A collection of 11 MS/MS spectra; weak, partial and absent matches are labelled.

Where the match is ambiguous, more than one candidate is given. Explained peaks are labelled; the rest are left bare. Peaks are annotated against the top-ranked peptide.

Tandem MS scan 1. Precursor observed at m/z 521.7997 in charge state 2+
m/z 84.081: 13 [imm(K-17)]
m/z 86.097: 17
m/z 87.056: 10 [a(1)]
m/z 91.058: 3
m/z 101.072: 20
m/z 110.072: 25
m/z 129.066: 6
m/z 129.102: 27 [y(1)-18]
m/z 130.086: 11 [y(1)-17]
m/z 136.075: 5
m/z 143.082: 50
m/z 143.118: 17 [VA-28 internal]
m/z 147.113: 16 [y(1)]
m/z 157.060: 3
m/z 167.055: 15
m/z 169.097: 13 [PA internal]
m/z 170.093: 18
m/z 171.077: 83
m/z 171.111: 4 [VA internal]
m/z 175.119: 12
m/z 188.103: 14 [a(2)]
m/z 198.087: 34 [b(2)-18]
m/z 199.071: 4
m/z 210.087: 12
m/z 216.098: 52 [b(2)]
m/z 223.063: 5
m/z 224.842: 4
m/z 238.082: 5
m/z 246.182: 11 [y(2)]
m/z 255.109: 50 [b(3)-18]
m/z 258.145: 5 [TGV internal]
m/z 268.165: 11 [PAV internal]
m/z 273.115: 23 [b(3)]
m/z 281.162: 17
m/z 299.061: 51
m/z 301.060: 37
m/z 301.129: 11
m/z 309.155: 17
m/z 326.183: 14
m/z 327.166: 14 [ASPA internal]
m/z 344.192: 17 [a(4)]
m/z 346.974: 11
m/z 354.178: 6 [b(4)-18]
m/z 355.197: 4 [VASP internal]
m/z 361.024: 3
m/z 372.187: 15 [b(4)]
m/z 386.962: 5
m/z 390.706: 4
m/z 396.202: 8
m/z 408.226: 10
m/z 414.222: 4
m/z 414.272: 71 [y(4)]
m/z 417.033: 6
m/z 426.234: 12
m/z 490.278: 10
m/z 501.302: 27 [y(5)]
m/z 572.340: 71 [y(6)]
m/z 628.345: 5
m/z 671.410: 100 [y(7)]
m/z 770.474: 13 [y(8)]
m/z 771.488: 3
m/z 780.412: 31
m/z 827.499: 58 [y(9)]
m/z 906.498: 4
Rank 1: (cam)-GTGVVASPAVK, 0.55; or anything else, 0.45

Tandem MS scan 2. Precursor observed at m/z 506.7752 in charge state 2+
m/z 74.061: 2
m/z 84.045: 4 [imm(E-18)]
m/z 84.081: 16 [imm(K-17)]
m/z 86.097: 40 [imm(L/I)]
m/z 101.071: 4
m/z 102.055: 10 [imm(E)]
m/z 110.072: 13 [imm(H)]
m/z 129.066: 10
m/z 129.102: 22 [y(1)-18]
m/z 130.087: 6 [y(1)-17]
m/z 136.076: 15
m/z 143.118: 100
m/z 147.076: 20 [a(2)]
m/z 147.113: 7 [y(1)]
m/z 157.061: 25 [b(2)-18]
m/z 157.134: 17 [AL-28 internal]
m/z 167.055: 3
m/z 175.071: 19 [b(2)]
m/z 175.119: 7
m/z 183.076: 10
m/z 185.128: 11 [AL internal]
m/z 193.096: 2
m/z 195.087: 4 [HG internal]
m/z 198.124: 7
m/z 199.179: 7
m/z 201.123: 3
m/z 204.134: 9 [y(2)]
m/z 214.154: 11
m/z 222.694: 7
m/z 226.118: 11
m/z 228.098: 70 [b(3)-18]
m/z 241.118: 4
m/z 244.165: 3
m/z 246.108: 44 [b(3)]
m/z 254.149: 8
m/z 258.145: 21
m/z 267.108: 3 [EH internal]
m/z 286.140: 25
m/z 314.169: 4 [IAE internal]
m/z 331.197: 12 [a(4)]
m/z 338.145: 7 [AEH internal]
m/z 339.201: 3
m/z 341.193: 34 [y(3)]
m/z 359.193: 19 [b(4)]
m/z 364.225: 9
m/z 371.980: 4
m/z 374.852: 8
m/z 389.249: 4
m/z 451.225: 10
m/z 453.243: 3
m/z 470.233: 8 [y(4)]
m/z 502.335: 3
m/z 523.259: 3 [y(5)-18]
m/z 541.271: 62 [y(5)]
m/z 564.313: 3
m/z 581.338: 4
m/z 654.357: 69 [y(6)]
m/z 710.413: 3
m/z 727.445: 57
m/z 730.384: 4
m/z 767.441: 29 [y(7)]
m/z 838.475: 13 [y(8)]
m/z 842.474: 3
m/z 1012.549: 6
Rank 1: SSALIAEHGK, 0.99
Precursor error: +0.9 ppm
Organism: Verticillium dahliae

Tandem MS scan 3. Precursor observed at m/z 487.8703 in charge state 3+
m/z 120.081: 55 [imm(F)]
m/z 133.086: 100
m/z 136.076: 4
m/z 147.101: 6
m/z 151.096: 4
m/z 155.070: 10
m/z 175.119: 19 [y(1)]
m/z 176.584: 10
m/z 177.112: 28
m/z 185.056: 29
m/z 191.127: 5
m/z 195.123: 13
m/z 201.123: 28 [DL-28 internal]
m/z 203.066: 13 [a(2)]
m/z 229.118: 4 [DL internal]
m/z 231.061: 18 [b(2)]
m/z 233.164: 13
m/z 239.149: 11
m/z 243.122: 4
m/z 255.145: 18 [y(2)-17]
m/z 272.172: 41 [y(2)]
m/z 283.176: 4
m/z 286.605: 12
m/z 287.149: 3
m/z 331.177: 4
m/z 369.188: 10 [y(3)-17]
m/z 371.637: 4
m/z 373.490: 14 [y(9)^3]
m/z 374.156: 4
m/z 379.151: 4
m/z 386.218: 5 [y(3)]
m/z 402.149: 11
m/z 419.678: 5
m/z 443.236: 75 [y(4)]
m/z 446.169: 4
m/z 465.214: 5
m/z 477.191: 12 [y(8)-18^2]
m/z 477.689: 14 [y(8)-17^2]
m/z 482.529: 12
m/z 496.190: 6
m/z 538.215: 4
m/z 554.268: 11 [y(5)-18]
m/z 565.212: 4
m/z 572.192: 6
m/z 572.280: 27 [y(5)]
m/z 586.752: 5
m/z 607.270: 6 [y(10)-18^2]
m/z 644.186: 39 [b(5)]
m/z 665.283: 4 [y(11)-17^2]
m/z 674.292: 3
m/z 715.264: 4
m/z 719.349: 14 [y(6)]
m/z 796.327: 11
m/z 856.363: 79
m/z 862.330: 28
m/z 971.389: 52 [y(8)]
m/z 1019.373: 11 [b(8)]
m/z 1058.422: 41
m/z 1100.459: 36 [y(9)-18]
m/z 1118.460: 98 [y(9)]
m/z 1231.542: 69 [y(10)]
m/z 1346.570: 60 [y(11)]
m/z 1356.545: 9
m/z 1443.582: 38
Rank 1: DDLFDVFEGNPR and a calcium ion in place of two protons (+37.947 Da), position not fixed by the fragments, 0.90

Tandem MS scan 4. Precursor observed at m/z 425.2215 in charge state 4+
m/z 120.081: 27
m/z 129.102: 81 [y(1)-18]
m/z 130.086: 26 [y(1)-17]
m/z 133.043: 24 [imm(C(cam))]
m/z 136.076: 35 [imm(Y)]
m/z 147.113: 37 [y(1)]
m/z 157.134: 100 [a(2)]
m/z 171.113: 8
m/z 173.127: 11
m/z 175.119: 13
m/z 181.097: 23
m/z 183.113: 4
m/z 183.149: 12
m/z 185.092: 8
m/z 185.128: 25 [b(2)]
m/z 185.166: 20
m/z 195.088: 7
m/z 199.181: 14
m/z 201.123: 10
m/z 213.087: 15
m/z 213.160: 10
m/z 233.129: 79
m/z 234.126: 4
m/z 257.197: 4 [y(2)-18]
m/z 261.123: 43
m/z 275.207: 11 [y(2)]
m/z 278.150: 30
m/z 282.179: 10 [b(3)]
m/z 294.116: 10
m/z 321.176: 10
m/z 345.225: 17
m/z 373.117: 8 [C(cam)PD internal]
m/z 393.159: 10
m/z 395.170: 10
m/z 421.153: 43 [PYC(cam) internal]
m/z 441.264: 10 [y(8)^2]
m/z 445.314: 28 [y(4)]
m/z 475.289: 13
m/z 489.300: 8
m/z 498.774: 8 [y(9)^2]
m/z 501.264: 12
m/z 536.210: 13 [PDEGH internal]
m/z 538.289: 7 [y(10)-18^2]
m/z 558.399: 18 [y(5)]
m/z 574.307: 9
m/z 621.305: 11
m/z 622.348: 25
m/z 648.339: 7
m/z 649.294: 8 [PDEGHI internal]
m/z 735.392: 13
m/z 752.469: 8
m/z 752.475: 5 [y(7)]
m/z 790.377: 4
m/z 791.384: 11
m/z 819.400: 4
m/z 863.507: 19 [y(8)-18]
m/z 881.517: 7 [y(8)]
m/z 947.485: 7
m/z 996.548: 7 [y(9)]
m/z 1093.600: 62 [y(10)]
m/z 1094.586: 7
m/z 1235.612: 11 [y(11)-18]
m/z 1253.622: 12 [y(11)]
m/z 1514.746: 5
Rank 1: ALPYC(cam)PDEGHIGLKK, 0.99
Precursor error: -2.2 ppm

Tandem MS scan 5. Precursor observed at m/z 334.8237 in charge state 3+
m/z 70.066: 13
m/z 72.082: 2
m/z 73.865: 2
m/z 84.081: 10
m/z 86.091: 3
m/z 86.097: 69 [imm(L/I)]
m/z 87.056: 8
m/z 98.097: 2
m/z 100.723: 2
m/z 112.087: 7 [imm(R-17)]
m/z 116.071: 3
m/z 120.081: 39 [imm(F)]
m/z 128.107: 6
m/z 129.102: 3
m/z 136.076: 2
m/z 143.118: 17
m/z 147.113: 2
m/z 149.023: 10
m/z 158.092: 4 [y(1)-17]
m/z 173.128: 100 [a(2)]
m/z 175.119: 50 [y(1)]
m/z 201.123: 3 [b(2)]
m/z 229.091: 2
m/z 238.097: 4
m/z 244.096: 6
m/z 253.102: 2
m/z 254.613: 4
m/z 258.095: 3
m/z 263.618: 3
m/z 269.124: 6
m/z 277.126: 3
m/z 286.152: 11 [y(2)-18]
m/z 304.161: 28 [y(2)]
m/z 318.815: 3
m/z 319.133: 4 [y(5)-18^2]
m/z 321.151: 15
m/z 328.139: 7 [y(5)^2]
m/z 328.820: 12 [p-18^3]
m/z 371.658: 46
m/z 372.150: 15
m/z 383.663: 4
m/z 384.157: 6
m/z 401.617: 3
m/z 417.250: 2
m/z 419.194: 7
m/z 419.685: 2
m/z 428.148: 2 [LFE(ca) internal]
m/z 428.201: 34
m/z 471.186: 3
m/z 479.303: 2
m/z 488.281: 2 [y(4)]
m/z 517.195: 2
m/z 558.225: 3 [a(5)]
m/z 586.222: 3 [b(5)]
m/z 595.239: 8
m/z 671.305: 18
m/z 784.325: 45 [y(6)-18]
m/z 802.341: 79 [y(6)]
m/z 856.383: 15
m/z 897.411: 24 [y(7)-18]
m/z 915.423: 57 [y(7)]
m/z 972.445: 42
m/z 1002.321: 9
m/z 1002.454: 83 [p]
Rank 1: SLFEAIER + a calcium ion in place of two protons (+37.947 Da) (site open), 0.90

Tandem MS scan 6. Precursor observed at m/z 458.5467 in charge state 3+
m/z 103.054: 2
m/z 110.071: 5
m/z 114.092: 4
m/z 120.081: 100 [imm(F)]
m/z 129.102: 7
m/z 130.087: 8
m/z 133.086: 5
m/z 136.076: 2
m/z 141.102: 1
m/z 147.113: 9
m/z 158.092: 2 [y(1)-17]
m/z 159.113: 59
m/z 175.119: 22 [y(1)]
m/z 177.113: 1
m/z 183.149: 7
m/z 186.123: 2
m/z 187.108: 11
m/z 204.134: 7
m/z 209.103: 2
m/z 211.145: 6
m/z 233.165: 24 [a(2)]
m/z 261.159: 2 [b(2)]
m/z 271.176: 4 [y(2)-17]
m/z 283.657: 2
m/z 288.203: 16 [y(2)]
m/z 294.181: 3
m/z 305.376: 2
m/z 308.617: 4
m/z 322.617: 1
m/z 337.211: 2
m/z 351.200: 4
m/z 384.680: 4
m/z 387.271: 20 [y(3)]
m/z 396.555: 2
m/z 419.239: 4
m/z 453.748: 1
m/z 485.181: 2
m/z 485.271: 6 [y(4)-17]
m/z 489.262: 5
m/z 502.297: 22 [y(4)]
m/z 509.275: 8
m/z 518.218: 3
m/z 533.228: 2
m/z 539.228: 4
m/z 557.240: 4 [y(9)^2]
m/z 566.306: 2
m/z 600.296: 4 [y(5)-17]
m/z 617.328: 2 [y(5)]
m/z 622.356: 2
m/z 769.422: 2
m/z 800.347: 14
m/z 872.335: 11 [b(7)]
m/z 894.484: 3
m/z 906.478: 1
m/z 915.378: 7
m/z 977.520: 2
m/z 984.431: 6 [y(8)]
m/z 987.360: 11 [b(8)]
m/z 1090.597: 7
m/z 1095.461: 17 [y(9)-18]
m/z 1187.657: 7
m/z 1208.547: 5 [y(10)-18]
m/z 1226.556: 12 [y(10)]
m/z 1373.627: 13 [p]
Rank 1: FIESEIDDVIR + a calcium ion in place of two protons (+37.947 Da) (site open), 0.90
Organism: Verticillium dahliae

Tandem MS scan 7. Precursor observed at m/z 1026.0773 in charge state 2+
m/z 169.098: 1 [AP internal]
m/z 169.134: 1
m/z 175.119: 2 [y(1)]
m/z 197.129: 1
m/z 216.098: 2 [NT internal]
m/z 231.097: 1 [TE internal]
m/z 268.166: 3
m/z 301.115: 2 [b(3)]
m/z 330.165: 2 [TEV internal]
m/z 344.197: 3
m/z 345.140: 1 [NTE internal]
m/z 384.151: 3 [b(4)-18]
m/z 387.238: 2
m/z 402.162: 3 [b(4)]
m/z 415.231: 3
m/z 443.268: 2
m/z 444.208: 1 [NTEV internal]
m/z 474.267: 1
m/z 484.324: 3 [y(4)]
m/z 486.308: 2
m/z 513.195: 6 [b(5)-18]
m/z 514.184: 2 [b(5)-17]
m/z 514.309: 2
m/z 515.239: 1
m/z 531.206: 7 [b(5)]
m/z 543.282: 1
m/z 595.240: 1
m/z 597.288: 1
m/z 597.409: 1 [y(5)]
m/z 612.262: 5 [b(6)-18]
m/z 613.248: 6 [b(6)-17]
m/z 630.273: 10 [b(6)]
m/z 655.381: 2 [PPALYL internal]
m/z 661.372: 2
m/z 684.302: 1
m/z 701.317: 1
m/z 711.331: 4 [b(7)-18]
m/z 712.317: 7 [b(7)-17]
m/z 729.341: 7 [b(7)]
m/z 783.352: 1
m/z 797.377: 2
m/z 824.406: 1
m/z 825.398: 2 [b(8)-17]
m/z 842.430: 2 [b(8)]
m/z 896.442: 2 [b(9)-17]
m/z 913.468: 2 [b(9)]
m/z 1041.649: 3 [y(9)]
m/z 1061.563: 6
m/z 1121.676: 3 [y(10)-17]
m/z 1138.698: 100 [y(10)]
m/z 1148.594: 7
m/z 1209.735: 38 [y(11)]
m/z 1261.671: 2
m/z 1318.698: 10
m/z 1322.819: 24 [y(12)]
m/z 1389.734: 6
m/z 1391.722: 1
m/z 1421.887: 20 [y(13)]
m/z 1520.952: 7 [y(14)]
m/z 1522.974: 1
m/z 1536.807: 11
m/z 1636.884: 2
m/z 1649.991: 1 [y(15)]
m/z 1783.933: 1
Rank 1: DANTEVVIAPPALYLPLVR, 0.99
Precursor error: -3.0 ppm
Organism: Verticillium dahliae

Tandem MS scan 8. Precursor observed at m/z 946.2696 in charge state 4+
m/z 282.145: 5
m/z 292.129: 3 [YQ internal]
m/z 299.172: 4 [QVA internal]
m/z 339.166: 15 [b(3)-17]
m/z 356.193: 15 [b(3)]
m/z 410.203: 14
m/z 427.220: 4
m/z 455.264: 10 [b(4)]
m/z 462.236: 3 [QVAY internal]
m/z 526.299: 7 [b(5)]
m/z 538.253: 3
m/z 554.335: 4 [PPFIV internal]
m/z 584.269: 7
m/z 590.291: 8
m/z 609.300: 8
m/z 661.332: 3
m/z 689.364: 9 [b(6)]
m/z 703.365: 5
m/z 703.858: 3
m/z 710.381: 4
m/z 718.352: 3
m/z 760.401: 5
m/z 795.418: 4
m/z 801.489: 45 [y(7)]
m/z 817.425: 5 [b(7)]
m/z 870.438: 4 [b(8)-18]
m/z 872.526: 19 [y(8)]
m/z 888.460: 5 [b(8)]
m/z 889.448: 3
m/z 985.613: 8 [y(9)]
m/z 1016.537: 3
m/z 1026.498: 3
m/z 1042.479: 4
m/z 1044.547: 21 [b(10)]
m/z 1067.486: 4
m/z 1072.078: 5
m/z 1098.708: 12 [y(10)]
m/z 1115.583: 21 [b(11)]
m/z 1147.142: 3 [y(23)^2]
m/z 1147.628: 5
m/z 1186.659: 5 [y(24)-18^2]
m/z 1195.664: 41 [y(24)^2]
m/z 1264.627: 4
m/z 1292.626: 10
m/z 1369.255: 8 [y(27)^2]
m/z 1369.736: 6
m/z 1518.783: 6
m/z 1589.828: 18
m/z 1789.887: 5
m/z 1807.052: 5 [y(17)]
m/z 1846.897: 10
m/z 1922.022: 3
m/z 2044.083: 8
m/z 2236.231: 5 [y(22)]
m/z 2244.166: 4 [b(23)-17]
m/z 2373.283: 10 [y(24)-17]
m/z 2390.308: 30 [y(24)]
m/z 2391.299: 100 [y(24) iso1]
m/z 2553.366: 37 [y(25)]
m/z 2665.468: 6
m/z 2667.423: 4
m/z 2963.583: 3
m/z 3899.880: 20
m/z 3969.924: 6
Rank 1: VQQVAYQAGVALYPGGGTVDGTKGDHILIAPPFIVTK isolated at M+1, 0.90
Organism: Verticillium dahliae

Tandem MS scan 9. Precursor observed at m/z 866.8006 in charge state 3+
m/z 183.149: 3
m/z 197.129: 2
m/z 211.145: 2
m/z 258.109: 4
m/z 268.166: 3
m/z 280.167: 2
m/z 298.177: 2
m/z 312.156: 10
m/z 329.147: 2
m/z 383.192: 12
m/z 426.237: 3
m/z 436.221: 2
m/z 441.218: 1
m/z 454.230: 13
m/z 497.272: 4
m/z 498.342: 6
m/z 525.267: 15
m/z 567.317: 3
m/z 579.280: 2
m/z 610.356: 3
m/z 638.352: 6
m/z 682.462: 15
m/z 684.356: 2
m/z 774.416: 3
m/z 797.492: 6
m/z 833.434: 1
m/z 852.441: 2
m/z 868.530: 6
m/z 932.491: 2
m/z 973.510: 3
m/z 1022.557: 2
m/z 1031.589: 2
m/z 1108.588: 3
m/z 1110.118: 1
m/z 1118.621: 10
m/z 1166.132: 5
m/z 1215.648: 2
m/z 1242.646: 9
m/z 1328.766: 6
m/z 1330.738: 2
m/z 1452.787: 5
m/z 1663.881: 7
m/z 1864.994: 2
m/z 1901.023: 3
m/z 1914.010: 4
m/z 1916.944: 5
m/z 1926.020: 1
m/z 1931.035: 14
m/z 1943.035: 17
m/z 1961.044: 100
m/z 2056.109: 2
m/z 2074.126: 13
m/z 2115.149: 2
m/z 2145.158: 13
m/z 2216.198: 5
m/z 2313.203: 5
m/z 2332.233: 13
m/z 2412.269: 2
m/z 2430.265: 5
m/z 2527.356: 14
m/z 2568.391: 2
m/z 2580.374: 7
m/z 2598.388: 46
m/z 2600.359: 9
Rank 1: not identified

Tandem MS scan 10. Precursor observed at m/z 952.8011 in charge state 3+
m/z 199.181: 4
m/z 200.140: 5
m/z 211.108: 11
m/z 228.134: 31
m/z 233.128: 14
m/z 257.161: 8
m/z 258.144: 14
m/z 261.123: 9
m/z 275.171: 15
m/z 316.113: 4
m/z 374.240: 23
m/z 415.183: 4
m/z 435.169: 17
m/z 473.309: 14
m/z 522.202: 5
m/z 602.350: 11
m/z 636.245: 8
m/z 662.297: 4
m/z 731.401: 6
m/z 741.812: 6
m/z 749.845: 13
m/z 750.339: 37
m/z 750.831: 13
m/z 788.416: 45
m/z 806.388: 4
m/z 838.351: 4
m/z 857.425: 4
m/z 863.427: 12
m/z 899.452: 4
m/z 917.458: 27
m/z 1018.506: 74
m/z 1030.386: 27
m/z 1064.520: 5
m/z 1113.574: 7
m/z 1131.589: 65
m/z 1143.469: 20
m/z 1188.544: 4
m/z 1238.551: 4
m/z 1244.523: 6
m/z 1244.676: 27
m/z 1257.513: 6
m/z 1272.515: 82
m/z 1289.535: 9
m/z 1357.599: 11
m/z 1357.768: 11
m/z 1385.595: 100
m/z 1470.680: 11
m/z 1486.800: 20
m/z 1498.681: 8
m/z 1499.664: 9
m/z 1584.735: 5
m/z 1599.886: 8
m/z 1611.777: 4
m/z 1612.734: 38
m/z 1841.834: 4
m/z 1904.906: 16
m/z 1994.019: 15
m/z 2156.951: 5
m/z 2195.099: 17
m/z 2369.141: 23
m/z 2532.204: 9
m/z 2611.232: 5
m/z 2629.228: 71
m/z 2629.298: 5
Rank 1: none found

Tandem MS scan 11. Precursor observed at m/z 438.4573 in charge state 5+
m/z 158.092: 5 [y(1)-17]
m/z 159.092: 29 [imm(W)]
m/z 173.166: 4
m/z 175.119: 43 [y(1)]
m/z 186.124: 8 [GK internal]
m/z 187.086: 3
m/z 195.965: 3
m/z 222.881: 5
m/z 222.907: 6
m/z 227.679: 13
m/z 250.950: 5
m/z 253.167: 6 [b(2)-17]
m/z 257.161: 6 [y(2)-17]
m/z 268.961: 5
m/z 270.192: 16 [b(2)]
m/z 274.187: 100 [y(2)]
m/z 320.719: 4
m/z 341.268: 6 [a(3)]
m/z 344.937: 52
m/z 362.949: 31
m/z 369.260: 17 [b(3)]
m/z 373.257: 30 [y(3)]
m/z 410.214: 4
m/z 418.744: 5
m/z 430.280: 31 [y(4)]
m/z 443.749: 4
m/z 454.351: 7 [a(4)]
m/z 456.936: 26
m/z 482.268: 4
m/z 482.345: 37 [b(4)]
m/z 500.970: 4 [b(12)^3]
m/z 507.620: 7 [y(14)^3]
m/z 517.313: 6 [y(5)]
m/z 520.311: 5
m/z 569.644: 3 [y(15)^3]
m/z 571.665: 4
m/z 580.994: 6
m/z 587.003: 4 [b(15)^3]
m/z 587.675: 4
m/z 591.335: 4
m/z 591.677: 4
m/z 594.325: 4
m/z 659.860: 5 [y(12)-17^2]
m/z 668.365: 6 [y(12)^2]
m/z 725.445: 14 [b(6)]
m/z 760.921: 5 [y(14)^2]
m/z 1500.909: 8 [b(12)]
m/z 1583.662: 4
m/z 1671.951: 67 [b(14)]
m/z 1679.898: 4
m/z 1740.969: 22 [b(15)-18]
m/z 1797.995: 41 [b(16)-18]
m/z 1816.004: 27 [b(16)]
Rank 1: IRVIWGKVTRPH(cam)GNSGVVR, 0.65; or anything else, 0.35

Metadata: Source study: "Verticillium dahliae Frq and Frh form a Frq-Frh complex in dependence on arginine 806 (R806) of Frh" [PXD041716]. The sample material stems from Verticillium dahliae JR2. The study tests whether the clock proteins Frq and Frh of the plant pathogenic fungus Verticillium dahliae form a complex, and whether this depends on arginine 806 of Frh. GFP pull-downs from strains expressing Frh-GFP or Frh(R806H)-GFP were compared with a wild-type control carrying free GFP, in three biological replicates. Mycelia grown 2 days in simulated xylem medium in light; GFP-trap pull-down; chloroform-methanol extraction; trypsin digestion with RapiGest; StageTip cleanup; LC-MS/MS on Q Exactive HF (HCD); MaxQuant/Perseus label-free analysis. Peptides were produced with trypsin as the protease. Instrument = Q Exactive HF. Fragments with a clear isotope pattern were recalculated as singly charged ions.